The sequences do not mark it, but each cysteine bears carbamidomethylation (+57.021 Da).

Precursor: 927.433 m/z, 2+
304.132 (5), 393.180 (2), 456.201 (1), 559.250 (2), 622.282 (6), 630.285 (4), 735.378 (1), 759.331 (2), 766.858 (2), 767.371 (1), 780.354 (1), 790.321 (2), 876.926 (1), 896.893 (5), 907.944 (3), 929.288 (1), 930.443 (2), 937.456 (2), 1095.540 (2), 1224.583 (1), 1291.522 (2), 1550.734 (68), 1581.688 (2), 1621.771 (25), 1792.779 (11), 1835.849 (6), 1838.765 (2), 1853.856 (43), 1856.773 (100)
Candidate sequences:
1) TMAPGTAEGTTTITQDMK | almost certain
Modified residues: none | Elemental formula: C75H128N20O30S2 | Calculated monoisotopic mass: 1852.8547 Da | Intensity explained: 55% | Protein: Outer membrane autotransporter barrel domain protein (Amuc_0687, B2UPY9)
Identified fragments: 304.132 [b3] | 393.180 [y3] | 559.250 [b6] | 622.282 [y5] | 630.285 [b7] | 735.378 [y6] | 759.331 [b8] | 766.858 [y15-H2O^2] | 767.371 [y15-NH3^2] | 876.926 [y17^2] | 937.456 [y8] | 1095.540 [y10] | 1224.583 [y11] | 1550.734 [y15] | 1621.771 [y16] | 1853.856 [parent]

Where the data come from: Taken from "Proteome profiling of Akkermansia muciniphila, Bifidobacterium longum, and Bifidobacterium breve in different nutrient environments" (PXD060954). Sampled organism(s): Akkermansia muciniphila ATCC BAA-835. The sample: strain: ATCC BAA-835; treatment: monoculture; medium: BHI base medium; material: cell pellet; time: 24 h. Proteolysis: trypsin. The data come from timsTOF Pro.